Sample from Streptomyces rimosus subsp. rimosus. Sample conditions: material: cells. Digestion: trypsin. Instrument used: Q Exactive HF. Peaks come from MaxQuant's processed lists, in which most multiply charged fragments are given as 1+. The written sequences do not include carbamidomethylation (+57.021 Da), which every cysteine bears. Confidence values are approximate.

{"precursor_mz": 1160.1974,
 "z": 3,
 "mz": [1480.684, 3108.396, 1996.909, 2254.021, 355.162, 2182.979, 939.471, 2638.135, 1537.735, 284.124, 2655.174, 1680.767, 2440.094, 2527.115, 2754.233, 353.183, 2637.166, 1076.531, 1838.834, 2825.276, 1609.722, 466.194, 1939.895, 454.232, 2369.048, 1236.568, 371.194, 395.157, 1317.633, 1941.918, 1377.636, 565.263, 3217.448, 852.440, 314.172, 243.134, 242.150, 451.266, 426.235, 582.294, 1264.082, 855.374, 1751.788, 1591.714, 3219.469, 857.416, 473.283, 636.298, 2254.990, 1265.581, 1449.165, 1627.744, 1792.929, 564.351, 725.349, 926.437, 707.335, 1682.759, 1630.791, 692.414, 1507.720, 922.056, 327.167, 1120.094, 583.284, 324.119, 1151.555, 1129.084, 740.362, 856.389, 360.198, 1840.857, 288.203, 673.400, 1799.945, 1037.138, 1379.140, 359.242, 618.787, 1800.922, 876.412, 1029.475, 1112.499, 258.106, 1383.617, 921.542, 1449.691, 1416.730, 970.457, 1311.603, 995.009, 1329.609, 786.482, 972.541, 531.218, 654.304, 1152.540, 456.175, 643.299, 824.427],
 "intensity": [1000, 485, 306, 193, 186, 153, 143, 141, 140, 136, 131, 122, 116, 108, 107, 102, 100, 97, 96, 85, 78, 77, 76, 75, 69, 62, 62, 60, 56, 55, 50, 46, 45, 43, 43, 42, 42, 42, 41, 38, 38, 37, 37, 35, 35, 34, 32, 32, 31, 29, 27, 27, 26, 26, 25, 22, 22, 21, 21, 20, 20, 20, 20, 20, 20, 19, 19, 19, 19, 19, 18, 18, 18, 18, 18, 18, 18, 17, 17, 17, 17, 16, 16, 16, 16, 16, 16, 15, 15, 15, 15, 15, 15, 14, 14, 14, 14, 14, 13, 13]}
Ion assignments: 242.150 is internal LQ | 243.134 is b2 | 284.124 is internal PDA | 288.203 is y2 | 353.183 is b3-H2O | 355.162 is internal PDAA | 371.194 is b3 | 451.266 is y3 | 454.232 is internal LQPD | 564.351 is y4 | 565.263 is b5-H2O | 618.787 is y10^2 | 636.298 is b6-H2O | 654.304 is b6 | 692.414 is y6 | 707.335 is b7-H2O | 725.349 is b7 | 824.427 is b8 | 852.440 is y7 | 876.412 is y15^2 | 939.471 is y8 | 970.457 is y17^2 | 1076.531 is y9 | 1236.568 is y10 | 1264.082 is y23^2 | 1377.636 is y25^2 | 1383.617 is y11 | 1480.684 is y12 | 1591.714 is y13-H2O | 1609.722 is y13 | 1680.767 is y14 | 1751.788 is y15 | 1838.834 is y16 | 1939.895 is y17 | 1996.909 is y18 | 2182.979 is y19 | 2254.021 is y20 | 2369.048 is y21 | 2440.094 is y22 | 2527.115 is y23 | 2637.166 is y24-H2O | 2638.135 is y24-NH3 | 2655.174 is y24 | 2754.233 is y25 | 2825.276 is y26 | 3108.396 is y29 | 3219.469 is y30-NH3
Peptide candidates:
#1 ELQPDAAVQSADAWGTSAAEPFCHSCGALYLR (99%)
Modified residues: only the fixed ones
Precursor mass error: -0.4 ppm
Share of listed intensity explained: 77%
Bond coverage: 26 of 31
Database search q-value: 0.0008
Species: Streptomyces rimosus
Order not fixed by the main ion series: E1-L2, P4-A6, G27-A28, L31-R32